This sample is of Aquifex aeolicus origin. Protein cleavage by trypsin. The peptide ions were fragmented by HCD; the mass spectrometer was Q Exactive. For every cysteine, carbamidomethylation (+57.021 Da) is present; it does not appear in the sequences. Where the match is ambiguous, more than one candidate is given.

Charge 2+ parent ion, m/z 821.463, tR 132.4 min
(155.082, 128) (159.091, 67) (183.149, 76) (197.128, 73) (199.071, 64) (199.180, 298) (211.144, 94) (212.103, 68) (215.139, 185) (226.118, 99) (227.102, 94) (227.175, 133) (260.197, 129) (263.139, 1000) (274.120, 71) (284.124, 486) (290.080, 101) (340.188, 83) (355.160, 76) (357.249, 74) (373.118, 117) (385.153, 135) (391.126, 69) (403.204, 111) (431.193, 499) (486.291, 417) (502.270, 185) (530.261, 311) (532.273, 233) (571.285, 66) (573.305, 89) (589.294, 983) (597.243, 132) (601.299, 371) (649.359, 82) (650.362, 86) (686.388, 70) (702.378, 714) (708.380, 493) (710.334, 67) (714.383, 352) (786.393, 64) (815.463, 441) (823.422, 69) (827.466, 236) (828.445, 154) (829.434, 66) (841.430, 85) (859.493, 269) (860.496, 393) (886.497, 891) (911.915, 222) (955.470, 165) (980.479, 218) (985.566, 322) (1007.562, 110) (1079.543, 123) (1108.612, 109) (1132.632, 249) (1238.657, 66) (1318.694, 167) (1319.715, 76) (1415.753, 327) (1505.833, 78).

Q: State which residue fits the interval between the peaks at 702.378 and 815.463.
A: Delta = 113.085; match: leucine or isoleucine (L/I) (residue mass 113.084).

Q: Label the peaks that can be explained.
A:
  532.273 y6+
  589.294 y7+
  702.378 y8+
  815.463 y9+
  886.497 y10+
  985.566 y11+
  1132.632 y12+
  1318.694 y14+
  1415.753 y15+
  708.380 y15++
  227.175 b2+
  827.466 b8+
  571.285 y7-H2O+
  199.180 a2+
  155.082 int(PG)
  183.149 int(LP-CO)
  211.144 int(LP)
  284.124 int(PGE)
  431.193 int(PGEF)
  530.261 int(PGEFV)
  601.299 int(PGEFVA)

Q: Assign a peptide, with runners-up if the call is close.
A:
1) ILPGEFVAIIGPSGSGK	firm, 99%

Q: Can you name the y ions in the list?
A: y6, y7, y8, y9, y10, y11, y12, y14 and y15.

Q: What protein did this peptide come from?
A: ABC transporter (HlyB subfamily) (abcT5, O67184), residues 356 to 372.

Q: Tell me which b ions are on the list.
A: b2 and b8.